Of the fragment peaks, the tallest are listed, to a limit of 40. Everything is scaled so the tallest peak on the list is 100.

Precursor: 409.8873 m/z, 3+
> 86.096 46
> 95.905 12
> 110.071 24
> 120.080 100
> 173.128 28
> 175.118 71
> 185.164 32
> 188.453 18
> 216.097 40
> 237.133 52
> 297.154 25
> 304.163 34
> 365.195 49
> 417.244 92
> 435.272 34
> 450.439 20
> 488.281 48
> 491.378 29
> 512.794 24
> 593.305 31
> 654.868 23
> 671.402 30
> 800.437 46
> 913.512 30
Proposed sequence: VHQLDFALER (99%)
Modifications: none; Backbone bonds with an ion: 7 of 9; Order taken from the database: V1-H2, L4-D5
Fragment assignments:
  175.12 y1
  304.16 y2
  417.24 y3
  488.28 y4
  237.13 b2
  365.20 b3
  593.31 b5
  297.15 b5++
  86.10 imm L/I
  110.07 imm H
  120.08 imm F

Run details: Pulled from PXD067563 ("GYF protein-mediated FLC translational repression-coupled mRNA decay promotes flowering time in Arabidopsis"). The sample material stems from Arabidopsis thaliana. Conditions of this sample: material: seedlings; time: 1 week old; genotype: wild type; treatment: GFP-Trap pull-down; extract: GFP-Trap immunoprecipitate, on-bead digest. The digestion used trypsin. Fragment spectra were generated by HCD and measured on Orbitrap Eclipse.